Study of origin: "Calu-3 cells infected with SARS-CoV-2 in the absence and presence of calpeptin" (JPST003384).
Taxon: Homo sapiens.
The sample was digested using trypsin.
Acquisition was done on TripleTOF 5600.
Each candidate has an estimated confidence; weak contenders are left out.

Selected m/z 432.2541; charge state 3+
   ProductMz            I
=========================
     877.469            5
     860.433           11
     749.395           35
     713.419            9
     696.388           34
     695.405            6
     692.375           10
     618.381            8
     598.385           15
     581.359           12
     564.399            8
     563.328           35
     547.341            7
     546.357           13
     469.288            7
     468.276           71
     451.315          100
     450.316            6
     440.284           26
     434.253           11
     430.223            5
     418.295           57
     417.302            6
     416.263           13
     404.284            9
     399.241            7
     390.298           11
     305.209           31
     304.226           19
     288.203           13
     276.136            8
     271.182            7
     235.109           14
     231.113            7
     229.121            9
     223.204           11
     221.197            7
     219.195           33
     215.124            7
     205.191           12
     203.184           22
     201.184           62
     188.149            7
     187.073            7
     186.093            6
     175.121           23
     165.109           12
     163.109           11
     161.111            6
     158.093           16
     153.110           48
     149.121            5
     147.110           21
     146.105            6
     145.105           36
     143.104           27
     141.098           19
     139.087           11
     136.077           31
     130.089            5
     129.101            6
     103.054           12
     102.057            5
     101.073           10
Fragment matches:
y1 +R: 175.121
y2 +L: 288.203
y3 +Q: 416.263
y4 +F: 563.328
y5 +E: 692.375
y6 +G: 749.395
y7 +Q: 877.469
b1 +[+304.2054]-L: 418.295
b2 +Q: 546.357
y1-NH3: 158.093
y2-NH3: 271.182
y3-NH3: 399.241
y7-NH3: 860.433
y7-H2O^2+: 430.223
a1: 390.298
imm. E: 102.057
Proposed peptides:
1. [+304.2054]-LQGEFQLR - 99%
Calculated mass: 1293.7348 Da
Error: +4.4 ppm
Matched intensity: 23%
Bonds covered: 7 of 7
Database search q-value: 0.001
From protein: Cytoplasmic dynein 1 heavy chain 1 (DYNC1H1, Q14204)
Location: 3734-3741
Protein's organism: Homo sapiens
Stretches of unproven order: none